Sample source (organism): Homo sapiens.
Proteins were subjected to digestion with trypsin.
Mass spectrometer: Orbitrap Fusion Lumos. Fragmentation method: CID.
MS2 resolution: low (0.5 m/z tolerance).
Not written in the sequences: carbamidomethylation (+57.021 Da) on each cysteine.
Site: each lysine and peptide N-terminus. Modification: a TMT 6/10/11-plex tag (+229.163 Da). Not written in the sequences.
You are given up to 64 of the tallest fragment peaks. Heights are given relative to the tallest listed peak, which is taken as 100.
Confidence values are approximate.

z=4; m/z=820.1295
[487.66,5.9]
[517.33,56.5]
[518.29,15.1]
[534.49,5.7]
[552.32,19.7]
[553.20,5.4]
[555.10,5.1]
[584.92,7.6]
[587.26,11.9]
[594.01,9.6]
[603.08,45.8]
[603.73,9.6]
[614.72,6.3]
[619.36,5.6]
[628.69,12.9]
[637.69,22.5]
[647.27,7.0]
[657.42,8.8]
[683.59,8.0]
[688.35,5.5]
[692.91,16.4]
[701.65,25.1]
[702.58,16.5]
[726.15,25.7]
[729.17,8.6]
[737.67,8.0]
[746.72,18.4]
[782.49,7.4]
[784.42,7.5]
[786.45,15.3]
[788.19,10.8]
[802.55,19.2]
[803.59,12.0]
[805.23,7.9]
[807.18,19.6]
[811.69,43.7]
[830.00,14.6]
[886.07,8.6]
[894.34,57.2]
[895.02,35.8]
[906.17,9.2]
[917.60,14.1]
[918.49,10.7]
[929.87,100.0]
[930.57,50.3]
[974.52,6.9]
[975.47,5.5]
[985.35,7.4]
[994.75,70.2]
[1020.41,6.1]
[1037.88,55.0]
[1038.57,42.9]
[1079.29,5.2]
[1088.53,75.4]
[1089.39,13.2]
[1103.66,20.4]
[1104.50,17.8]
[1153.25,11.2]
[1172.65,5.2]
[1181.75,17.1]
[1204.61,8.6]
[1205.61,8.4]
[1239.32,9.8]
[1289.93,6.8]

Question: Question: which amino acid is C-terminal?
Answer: R (arginine).

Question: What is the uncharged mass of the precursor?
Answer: The calculation (m/z − 1.00728) × 4 returns 3276.489 Da.

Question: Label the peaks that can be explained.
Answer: 729.17 y12(2+); 894.34 y15(2+); 929.87 y16(2+); 1037.88 y18(2+); 726.15 y19(3+); 788.19 y21(3+); 517.33 b3; 701.65 b5; 802.55 b6; 917.60 b7; 974.52 b8; 1103.66 b9; 1204.61 b10; 603.08 b10(2+); 1079.29 y19-H2O(2+); 784.42 b6-H2O; 518.29 b3 isotope; 803.59 b6 isotope; 1104.50 b9 isotope

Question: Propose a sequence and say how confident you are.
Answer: GTEPSTDGETSEAESNYSVSEHHDTILR (0.99)